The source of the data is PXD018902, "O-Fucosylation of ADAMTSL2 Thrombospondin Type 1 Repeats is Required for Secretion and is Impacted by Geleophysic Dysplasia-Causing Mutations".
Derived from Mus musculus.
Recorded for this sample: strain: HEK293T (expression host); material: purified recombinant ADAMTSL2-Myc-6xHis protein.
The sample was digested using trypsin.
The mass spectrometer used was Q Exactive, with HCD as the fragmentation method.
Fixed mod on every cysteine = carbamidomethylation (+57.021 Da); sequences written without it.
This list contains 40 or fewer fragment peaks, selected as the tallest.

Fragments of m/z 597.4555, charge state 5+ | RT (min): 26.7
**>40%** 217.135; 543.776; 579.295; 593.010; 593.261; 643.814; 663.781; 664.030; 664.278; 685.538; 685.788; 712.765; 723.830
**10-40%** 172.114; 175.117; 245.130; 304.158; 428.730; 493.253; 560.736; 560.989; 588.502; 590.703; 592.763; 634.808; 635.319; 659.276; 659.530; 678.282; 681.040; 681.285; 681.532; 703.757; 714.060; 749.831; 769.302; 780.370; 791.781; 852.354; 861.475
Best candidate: MLSPGFDSSVYSDLCEATEAVRPEER, carrying a calcium ion in place of two protons (+37.947 Da) at an undetermined site
Match confidence: 40%
Observed mass: 2982.241 Da
Marked peaks: 175.117 [y1]; 217.135 [a2]; 245.130 [b2]; 304.158 [y2]; 428.730 [y7²⁺]; 493.253 [y8²⁺]; 543.776 [y9²⁺]; 579.295 [y10²⁺]; 634.808 [y11-H2O²⁺]; 643.814 [y11²⁺]; 723.830 [y12²⁺]; 780.370 [y13²⁺]; 852.354 [y22³⁺]